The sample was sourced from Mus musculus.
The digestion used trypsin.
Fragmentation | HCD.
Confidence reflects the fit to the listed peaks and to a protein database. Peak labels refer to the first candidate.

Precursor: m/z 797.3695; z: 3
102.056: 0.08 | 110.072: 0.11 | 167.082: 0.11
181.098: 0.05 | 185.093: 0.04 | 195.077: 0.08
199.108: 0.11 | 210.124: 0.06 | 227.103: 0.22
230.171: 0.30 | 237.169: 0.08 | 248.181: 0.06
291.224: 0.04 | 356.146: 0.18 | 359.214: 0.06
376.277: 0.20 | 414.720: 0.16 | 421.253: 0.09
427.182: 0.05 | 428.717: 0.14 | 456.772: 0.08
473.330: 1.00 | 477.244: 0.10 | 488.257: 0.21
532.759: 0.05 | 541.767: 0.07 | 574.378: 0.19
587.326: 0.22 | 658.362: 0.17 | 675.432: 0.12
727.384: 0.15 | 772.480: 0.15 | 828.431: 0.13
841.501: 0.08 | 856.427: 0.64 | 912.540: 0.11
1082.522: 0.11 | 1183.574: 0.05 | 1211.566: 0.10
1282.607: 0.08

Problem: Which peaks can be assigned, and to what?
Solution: y1 (376.277) | y2 (473.330) | y2^2 (237.169) | y3 (574.378) | y4 (675.432) | y5 (772.480) | b1 (359.214) | b2 (488.257) | b3 (587.326) | b4 (658.362) | y6-98 (841.501) | y6-98^2 (421.253) | y7-98 (912.540) | y7-98^2 (456.772) | b5-98 (727.384) | b6-98 (856.427) | b8-98 (1082.522) | b9-98 (1211.566) | b10-98 (1282.607) | PT-18 internal (181.098) | PT internal (199.108) | EP internal (227.103) | EPE internal (356.146) | PEEA internal (427.182) | Imm-E (102.056) | intact tag (230.171)

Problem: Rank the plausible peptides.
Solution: (+229.16)-EEVAS(+79.97)EPEEAAS(+79.97)PTTPK(+229.16)
How sure: 0.99